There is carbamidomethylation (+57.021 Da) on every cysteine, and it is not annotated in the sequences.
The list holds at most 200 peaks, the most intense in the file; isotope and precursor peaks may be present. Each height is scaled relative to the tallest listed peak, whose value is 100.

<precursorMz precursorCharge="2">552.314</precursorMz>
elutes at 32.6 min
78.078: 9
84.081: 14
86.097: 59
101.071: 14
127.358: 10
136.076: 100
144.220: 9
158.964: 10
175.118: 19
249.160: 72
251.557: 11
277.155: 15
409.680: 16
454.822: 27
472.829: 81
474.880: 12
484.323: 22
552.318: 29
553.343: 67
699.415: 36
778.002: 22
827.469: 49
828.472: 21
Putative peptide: YIQNTPVIR
Assignment confidence: 98%
Other contenders: nothing close
PTMs: none
Formula: C50H82N14O14
Calculated monoisotopic mass: 1102.6135 Da
Intensity explained: 56%
Measured neutral mass: 1102.613 Da
Order not fixed by the main ion series: Y1-I2, N4-T5, P6-I8
Fragment matches: immonium Y 136.076, a2 249.160, immonium L/I 86.097, y7 827.469, y6 699.415, y4 484.323, y7 13C 828.472, y1 175.118, b2 277.155, immonium Q 101.071

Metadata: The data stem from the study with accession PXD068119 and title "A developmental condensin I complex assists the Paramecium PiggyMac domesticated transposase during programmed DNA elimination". Material from Paramecium tetraurelia was analysed. Cleaved with trypsin. Spectra were acquired on timsTOF Pro 2.